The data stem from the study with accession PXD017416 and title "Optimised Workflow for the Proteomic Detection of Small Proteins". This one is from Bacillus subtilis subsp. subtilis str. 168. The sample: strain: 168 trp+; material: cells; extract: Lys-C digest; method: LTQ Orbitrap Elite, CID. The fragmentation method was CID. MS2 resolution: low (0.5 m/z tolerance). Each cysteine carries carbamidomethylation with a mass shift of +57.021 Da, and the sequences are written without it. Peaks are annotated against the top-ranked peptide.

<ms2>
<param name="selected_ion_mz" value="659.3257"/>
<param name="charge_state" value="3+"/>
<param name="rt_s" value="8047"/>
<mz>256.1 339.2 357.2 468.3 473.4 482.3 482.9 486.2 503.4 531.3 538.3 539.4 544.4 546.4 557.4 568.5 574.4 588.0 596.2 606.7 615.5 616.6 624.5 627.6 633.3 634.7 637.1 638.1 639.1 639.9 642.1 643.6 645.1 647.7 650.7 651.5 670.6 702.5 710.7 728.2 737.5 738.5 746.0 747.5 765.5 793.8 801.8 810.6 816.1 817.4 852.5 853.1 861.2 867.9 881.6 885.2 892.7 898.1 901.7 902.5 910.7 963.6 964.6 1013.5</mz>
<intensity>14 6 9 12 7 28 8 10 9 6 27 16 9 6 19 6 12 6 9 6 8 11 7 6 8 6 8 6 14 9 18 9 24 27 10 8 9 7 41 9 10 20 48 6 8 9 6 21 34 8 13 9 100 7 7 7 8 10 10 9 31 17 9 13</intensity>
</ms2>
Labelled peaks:
m/z 256.1: b2
m/z 339.2: b3-H2O
m/z 357.2: b3
m/z 468.3: b4-H2O
m/z 473.4: y8-H2O++
m/z 482.3: y8++
m/z 486.2: b4
m/z 538.3: y4
m/z 557.4: b5
m/z 596.2: y10++
m/z 633.3: y5-H2O
m/z 670.6: b6
m/z 710.7: y12++
m/z 738.5: y6
m/z 746.0: y13++
m/z 810.6: y14++
m/z 861.2: y15++
m/z 881.6: b8-H2O
m/z 910.7: y16++
m/z 963.6: y8
m/z 964.6: y8 isotope
m/z 1013.5: b9
Proposed sequence: (carb)-LVTEALDNNPQSIEDFK
Conf.: probable, 85%
Other candidates: none of these [unlikely, 15%]
Modified residues: carbamylation on the N-terminus | Molecular formula: C85H134N22O32 | Calculated monoisotopic mass: 1974.9535 Da | Error: +0.9 ppm | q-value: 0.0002 | From protein: Aspartyl/glutamyl-tRNA(Asn/Gln) amidotransferase subunit B (gatB, O30509) | Order not fixed by the main ion series: P10-Q11, S12-I13, E14-K17